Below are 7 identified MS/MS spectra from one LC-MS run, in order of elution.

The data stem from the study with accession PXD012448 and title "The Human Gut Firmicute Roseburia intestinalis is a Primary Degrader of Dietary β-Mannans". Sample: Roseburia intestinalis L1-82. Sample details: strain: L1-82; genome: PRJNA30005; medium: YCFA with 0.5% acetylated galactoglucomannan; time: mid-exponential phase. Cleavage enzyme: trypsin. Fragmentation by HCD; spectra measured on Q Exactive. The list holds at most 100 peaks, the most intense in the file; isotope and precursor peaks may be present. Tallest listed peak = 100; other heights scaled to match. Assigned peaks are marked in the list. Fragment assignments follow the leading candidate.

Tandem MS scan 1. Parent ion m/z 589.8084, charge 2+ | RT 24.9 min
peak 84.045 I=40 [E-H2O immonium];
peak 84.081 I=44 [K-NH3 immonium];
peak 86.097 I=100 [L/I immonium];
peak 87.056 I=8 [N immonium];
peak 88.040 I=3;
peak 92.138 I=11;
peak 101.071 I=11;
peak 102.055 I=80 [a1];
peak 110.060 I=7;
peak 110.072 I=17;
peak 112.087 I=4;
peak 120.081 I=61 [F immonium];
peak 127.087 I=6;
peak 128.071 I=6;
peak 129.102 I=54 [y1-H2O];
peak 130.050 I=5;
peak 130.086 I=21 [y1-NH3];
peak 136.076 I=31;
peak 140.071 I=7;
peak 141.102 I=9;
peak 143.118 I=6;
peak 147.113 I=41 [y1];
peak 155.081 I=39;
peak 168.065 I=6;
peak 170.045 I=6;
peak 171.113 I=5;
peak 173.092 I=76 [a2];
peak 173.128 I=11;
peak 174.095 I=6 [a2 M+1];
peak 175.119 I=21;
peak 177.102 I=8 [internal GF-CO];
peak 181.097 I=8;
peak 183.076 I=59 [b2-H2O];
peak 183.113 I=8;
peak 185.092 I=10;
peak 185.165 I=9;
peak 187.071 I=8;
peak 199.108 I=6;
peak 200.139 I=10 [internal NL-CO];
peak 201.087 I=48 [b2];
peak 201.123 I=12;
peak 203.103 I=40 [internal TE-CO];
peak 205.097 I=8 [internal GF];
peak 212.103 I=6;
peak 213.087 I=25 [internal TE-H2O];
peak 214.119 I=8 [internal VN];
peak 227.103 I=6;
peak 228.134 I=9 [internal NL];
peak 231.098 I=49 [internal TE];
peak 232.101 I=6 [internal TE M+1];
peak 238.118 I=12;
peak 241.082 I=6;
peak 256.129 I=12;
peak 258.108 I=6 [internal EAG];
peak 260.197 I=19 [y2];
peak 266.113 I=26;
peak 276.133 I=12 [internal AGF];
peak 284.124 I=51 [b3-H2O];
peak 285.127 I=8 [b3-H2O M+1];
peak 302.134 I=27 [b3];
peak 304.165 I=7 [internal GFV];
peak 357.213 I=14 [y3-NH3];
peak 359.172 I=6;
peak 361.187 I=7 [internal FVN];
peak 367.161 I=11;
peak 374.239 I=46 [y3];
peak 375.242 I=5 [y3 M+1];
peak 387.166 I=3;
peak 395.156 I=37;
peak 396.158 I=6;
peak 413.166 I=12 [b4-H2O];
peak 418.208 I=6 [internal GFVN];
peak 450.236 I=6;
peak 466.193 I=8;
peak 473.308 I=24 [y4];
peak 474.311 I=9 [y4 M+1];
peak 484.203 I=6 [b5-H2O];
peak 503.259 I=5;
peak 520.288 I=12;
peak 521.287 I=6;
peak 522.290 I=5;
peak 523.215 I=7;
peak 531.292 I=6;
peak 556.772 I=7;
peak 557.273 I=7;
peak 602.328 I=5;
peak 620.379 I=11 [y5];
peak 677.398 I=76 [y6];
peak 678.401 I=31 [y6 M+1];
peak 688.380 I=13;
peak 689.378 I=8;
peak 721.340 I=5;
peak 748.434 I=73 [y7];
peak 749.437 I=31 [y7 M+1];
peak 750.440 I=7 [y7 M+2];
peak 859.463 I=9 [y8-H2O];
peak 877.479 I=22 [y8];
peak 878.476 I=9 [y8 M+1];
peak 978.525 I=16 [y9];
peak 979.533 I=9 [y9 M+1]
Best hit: EATEAGFVNLK
How sure: 99%

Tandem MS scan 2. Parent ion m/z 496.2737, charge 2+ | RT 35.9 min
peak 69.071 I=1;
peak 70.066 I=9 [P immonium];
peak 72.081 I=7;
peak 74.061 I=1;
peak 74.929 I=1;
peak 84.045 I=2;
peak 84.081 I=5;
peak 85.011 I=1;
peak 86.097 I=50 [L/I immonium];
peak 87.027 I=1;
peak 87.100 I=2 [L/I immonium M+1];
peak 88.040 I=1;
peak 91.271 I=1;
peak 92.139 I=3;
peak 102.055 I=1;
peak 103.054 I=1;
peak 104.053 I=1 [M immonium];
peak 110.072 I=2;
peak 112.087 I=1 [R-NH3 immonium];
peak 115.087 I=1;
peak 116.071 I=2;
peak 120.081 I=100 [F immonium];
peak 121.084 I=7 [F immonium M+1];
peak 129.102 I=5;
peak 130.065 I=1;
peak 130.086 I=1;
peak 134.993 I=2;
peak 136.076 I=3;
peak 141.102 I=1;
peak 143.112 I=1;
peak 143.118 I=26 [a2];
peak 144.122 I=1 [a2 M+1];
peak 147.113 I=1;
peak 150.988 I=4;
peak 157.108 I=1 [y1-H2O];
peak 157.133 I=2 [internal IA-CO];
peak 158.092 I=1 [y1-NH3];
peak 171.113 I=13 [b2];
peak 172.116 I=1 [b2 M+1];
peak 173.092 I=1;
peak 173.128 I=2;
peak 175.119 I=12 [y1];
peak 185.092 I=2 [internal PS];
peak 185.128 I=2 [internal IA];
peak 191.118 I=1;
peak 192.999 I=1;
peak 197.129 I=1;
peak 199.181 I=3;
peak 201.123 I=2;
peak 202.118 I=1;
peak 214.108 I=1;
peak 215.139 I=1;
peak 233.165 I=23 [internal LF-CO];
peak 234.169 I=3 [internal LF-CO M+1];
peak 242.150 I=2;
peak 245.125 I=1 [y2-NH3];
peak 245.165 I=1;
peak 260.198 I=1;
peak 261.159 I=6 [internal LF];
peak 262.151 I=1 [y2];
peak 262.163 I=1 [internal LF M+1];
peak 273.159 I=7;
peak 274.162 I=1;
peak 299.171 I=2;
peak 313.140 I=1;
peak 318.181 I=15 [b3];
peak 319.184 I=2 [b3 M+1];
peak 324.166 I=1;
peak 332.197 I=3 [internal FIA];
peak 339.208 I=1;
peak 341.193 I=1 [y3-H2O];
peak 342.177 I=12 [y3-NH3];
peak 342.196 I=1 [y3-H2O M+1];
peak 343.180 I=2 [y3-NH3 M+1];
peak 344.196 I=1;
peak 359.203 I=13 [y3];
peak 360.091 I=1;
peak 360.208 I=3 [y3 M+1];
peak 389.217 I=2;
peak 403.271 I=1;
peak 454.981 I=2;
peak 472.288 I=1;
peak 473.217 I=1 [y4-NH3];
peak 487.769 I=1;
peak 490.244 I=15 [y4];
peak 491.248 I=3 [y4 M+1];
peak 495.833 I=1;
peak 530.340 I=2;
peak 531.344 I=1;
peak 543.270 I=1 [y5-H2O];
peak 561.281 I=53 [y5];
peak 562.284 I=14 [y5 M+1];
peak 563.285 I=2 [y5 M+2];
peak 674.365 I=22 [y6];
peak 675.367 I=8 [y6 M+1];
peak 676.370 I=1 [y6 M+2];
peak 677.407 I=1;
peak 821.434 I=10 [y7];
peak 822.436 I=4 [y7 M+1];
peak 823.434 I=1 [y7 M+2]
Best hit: GLFIAMPSR
How sure: 99%

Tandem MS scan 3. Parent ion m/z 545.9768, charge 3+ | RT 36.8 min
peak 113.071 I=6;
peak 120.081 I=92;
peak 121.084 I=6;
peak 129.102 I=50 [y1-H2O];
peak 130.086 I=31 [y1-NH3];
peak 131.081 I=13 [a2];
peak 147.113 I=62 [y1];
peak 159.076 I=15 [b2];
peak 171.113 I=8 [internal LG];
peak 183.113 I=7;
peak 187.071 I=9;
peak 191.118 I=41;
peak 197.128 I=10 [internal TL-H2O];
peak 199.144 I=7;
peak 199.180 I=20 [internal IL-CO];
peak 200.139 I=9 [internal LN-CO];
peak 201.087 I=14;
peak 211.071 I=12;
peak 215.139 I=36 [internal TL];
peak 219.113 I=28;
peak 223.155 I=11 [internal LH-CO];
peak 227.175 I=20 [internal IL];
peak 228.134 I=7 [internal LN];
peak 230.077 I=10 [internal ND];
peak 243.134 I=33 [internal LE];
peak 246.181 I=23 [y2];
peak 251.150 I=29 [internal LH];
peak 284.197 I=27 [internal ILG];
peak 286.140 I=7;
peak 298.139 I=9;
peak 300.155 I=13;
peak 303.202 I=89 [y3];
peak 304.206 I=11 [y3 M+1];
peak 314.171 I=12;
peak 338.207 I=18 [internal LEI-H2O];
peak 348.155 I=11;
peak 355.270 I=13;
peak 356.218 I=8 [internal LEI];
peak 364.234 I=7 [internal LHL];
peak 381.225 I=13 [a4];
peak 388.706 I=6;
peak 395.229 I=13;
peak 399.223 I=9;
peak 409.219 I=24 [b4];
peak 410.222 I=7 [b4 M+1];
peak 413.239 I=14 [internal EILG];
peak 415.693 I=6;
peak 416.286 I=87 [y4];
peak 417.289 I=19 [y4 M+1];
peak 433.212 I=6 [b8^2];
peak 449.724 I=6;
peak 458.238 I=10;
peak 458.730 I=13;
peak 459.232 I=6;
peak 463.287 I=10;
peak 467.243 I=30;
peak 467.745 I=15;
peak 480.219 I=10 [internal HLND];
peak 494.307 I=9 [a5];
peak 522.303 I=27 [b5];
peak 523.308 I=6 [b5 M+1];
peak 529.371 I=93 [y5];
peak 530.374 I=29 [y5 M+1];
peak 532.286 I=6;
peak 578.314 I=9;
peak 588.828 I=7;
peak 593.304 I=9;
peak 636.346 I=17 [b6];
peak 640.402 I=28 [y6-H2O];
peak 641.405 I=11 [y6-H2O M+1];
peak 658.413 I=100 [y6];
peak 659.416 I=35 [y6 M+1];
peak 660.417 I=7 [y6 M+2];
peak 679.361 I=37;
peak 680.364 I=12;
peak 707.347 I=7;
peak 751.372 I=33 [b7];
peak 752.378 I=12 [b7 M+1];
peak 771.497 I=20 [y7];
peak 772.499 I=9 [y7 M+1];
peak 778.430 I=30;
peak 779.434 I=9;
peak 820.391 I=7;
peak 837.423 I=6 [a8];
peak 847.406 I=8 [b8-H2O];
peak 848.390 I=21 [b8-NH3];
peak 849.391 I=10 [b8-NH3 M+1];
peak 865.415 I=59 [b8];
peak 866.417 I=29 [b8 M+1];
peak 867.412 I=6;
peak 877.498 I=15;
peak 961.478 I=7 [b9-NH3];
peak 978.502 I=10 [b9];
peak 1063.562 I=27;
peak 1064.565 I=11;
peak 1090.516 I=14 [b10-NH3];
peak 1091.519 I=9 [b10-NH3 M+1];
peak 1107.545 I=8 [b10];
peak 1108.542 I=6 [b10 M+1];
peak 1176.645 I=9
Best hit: GTLHLNDNLEILGVK
How sure: 99%

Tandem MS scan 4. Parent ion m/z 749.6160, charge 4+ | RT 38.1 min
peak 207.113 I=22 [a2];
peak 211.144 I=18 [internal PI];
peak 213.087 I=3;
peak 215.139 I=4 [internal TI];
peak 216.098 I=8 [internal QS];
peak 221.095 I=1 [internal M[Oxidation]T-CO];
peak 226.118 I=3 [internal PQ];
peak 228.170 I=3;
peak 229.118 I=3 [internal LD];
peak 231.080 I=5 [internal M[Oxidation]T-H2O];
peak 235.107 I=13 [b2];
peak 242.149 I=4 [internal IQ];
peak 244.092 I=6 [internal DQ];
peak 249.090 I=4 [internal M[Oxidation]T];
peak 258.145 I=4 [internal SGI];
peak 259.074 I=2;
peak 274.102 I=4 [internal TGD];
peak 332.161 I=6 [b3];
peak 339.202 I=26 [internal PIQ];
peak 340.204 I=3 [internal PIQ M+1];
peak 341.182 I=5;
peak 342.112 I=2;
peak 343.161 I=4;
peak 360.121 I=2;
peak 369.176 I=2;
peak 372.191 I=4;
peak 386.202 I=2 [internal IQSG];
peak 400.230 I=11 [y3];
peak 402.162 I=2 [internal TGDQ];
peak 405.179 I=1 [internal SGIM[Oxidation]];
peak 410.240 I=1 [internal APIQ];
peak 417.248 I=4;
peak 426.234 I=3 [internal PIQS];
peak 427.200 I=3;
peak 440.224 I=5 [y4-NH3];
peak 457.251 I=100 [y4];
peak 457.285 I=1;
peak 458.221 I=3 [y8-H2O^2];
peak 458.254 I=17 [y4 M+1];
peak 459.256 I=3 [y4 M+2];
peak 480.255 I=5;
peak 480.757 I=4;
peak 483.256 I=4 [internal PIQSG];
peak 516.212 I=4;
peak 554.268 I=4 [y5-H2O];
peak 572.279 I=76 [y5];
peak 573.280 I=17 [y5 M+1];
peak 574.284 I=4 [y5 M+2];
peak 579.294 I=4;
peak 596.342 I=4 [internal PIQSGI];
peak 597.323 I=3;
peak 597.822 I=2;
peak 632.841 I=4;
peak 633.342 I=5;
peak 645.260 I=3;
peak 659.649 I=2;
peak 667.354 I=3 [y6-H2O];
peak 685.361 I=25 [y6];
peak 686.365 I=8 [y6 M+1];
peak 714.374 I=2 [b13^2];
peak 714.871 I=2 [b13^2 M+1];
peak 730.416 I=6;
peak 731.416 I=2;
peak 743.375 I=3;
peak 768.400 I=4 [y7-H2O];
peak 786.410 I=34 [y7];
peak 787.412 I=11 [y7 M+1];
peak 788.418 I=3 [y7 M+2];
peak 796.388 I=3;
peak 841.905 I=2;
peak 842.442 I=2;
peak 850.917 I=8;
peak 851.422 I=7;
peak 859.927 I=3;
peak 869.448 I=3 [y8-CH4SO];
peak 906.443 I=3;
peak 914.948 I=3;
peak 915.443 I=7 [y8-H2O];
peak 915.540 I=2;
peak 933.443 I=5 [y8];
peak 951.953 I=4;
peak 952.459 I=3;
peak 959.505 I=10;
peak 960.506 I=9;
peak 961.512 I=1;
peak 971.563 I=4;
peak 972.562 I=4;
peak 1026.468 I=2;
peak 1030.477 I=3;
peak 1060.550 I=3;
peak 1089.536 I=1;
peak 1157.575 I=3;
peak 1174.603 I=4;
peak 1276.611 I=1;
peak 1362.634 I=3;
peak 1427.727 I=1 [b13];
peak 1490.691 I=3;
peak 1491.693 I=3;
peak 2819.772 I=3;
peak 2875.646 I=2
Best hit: YAPIQSGIM[Oxidation]VTIHAYTGDQM[Oxidation]TLDGPQR
How sure: 90%
Looks chimeric with: M[Oxidation]KLIEVIAGVNTPDETVSAIK, 3+, precursor 748.75. Ions: b6 730.416, y9 959.505, b9 971.563, y10 1060.550

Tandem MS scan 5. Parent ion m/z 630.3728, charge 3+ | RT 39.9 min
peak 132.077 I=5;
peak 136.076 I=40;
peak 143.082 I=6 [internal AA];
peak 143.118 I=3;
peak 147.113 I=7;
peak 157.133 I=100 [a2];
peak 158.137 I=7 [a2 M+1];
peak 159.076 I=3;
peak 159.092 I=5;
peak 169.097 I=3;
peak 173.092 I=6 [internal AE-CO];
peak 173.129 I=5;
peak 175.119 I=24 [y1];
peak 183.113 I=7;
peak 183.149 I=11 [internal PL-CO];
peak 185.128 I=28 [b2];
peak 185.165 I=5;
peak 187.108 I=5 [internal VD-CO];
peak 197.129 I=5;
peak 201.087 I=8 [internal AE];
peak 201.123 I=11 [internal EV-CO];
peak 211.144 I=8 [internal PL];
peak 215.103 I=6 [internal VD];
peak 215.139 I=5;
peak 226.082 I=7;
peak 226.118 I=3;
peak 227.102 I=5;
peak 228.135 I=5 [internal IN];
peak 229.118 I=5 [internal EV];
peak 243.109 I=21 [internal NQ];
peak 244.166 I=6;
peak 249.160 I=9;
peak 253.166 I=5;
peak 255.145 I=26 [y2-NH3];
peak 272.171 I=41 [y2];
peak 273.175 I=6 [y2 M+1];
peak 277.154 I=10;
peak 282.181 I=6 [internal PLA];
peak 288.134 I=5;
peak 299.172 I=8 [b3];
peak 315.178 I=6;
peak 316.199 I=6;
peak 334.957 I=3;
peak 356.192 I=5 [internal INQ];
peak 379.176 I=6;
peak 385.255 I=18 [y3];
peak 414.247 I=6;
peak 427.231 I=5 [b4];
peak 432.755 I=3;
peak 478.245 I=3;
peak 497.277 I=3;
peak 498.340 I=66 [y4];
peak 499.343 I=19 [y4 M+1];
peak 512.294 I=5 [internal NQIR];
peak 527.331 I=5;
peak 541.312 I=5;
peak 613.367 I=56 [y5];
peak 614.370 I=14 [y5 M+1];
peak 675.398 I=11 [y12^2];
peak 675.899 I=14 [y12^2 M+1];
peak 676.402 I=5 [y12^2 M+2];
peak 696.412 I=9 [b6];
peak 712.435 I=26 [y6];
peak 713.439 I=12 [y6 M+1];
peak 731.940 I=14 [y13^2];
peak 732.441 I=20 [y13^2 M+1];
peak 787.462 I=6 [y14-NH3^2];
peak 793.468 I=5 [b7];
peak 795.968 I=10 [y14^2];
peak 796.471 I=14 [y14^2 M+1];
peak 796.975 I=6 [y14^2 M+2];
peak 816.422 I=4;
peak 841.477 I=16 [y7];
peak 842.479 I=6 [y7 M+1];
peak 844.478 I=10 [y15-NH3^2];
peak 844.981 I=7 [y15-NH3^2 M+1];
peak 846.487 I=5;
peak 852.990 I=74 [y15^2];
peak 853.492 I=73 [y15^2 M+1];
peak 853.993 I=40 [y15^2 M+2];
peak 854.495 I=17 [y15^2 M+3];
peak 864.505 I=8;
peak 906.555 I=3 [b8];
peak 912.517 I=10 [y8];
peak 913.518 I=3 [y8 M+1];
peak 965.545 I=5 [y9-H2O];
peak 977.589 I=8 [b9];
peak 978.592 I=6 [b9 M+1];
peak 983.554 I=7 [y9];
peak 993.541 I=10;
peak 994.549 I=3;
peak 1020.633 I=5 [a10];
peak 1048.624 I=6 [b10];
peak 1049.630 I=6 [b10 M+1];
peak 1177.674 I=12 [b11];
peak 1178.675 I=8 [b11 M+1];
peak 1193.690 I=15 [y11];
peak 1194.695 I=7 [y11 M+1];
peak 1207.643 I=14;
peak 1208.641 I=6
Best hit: AINQIRPLAAEVDLIPR
How sure: 99%

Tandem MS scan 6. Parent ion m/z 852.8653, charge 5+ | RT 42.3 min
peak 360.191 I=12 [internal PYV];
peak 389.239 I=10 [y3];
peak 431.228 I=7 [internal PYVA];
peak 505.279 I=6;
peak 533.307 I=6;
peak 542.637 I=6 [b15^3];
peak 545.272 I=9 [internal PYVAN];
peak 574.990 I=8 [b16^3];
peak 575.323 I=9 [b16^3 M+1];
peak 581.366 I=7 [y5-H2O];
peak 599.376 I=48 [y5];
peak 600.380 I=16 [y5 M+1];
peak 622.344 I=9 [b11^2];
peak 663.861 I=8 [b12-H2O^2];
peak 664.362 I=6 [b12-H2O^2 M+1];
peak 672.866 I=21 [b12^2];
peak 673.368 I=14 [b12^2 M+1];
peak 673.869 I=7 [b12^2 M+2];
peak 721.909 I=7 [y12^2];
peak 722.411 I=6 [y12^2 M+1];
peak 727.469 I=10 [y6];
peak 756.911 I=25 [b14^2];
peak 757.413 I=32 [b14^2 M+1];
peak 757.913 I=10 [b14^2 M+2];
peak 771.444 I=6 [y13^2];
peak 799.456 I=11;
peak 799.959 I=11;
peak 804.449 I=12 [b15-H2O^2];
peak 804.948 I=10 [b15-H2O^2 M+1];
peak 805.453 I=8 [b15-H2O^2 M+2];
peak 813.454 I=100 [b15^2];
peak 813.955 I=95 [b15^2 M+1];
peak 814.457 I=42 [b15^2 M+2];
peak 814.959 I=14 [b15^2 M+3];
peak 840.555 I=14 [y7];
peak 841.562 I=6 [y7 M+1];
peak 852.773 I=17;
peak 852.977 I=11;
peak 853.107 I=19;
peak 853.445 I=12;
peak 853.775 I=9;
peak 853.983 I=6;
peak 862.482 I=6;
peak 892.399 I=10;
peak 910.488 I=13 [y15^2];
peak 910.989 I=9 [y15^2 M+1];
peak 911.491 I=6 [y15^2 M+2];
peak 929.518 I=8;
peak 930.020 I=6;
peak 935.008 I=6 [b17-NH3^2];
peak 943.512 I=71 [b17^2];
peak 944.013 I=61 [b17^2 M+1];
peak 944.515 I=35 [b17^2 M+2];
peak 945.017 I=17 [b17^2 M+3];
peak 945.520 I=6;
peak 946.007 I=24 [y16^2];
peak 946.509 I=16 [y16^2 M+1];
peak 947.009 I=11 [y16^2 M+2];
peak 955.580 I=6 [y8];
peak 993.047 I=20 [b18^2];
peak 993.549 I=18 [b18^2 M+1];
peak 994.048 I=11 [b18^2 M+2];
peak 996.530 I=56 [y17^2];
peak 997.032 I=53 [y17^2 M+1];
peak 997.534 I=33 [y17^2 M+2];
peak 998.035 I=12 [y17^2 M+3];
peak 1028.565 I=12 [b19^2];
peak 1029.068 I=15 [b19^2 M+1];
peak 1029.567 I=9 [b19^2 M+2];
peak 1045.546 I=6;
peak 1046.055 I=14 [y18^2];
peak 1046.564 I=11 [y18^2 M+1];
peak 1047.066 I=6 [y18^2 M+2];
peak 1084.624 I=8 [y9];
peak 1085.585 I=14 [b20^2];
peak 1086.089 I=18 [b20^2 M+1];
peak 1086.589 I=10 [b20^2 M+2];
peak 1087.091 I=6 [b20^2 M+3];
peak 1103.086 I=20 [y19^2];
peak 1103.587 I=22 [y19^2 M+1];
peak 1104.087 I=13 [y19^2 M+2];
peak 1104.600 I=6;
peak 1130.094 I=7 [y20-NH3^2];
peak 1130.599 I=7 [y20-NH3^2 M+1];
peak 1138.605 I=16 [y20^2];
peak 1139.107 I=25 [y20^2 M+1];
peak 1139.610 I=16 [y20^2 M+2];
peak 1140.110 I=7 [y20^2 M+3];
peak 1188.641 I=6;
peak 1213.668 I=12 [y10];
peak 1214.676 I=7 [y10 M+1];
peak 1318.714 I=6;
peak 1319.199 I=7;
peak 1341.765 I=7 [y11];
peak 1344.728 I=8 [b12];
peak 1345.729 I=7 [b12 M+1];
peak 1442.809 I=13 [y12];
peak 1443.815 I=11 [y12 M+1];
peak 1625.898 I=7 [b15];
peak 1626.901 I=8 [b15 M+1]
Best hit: LGEELKHVTVHTPAIPYVANVTADYVTKEEDIKPLLEK
How sure: 99%

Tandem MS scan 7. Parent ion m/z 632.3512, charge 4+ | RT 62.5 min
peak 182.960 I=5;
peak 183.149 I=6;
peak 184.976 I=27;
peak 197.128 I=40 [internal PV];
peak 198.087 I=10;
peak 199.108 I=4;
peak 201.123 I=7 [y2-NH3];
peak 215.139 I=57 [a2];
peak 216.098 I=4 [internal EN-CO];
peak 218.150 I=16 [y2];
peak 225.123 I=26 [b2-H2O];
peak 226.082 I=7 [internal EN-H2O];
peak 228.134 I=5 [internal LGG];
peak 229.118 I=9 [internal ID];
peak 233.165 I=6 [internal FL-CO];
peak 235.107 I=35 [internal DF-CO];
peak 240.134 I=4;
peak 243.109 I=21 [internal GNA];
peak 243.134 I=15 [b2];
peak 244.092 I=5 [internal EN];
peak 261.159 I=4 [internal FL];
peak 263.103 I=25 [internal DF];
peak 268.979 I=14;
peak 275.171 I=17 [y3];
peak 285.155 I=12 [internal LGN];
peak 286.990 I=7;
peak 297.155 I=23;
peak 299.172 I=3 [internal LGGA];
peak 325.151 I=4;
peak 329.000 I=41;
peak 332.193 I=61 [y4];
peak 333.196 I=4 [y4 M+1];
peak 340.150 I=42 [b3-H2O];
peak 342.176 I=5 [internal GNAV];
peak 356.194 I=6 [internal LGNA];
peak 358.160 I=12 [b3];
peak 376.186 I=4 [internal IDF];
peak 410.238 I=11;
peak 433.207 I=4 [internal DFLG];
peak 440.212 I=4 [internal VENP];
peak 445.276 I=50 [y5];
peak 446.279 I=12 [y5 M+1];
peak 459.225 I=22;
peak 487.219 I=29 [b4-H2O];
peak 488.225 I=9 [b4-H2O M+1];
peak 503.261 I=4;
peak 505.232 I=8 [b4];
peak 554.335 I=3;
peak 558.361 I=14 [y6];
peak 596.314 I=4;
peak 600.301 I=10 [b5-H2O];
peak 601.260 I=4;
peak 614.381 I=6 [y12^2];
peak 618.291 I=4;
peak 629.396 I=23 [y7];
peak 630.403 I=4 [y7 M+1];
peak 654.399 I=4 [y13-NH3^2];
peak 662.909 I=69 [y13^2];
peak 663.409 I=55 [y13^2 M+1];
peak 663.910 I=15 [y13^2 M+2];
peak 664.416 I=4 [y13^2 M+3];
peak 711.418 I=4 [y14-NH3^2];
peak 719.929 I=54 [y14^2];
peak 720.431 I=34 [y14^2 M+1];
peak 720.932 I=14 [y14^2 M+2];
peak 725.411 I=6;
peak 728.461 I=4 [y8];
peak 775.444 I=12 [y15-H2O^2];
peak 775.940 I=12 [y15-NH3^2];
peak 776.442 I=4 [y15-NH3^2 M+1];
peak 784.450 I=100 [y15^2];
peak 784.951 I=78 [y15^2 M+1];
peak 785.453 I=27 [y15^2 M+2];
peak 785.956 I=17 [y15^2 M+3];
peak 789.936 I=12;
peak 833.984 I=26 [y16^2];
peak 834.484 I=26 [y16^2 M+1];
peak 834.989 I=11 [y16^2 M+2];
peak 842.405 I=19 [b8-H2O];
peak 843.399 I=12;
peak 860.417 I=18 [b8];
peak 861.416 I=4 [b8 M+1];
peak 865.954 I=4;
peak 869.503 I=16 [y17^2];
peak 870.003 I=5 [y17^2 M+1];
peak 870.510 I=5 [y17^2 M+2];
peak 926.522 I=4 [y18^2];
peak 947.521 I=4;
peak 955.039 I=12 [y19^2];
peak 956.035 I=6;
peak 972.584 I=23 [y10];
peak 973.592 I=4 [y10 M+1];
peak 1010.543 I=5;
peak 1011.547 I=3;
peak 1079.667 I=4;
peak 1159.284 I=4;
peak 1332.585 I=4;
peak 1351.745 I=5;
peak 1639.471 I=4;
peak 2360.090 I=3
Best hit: EIDFLGNAVENPVRPFVAILGGAK
How sure: 99%